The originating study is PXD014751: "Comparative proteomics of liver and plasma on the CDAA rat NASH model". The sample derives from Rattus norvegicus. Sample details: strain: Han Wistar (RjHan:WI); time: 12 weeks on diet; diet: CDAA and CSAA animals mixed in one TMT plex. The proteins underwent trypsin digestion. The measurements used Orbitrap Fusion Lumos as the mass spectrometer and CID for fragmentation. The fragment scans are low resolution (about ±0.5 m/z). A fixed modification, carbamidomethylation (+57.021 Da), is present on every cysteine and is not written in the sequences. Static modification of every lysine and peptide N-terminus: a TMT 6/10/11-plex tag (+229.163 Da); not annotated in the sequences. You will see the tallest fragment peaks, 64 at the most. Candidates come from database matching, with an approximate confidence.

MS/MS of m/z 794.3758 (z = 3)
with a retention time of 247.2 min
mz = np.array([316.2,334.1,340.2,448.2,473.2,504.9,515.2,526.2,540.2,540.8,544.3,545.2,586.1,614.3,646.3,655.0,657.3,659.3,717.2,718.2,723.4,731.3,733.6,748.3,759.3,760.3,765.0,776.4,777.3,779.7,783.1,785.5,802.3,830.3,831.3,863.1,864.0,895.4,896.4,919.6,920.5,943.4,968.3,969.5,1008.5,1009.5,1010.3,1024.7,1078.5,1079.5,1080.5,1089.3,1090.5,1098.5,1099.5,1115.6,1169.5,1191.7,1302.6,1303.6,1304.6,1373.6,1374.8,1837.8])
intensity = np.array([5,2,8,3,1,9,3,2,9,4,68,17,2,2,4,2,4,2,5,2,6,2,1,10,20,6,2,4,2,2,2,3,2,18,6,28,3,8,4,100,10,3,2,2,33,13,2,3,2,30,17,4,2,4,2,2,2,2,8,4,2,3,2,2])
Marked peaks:
316.2 → y2-H2O
448.2 → b6 2+
504.9 → b7 2+
540.2 → b8 2+
544.3 → y4
545.2 → y4 isotope
657.3 → y5
748.3 → b5
863.1 → b13 2+
895.4 → b6
896.4 → b6 isotope
919.6 → b14 2+
1008.5 → b7
1009.5 → b7 isotope
1024.7 → b16 2+
1079.5 → b8
1080.5 → b8 isotope
1089.3 → b17 2+
1302.6 → y10
1303.6 → y10 isotope
1304.6 → b10
1373.6 → y11
1374.8 → y11 isotope
1837.8 → b14
Interpretation: CGETAFIAPQCEMIPIEW (confidence 0.90)
Elemental formula: C103[13C]4H162N23[15N]O31S3; Calculated mass: 2380.1105 Da; Precursor error: -2.0 ppm; Matched intensity: 72%; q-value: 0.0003; Order not fixed by the main ion series: C1-A5, P9-Q10, C11-M13, P15-I16